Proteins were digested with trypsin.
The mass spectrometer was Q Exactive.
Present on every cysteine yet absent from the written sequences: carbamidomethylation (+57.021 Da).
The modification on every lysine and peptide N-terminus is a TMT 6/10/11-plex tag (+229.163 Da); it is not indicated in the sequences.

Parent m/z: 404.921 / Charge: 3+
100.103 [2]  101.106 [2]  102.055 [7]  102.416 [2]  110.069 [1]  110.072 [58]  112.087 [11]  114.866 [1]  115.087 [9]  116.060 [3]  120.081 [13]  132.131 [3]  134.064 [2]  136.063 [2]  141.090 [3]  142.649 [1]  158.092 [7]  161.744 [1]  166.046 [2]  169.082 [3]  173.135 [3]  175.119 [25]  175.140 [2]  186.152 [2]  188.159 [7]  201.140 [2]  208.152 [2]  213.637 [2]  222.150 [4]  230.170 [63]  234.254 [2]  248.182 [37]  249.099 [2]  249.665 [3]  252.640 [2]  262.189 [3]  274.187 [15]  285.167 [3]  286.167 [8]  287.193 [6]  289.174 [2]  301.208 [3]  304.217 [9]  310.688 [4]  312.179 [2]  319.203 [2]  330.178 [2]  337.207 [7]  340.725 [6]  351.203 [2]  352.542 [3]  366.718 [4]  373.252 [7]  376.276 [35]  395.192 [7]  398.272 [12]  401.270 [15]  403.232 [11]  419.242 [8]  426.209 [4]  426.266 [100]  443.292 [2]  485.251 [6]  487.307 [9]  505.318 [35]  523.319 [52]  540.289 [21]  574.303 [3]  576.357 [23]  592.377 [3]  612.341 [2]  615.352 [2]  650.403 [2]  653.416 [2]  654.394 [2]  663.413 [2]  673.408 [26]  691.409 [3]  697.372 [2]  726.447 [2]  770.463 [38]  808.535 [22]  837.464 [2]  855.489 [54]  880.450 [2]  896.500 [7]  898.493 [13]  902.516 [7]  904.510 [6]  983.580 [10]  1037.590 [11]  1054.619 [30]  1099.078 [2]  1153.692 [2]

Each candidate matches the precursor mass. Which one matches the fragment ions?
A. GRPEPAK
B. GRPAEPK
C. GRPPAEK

C, which is GRPPAEK. For the b and y ions, the match counts are 9 for A, 9 for B and 11 for C.

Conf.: 99%
Assigned peaks: 376.28 [y_1] | 505.32 [y_2] | 576.36 [y_3] | 673.41 [y_4] | 337.21 [y_4^2] | 770.46 [y_5] | 287.19 [b_1] | 443.29 [b_2] | 222.15 [b_2^2] | 319.20 [b_4^2] | 419.24 [b_6^2] | 487.31 [y_2-H2O] | 426.27 [b_2-NH3] | 213.64 [b_2-NH3^2] | 523.32 [b_3-NH3] | 310.69 [b_4-NH3^2] | 691.41 [b_5-NH3] | 395.19 [int. PPAE] | 102.06 [imm(E)] | 112.09 [imm(R-NH3)] | 230.17 [cleaved tag]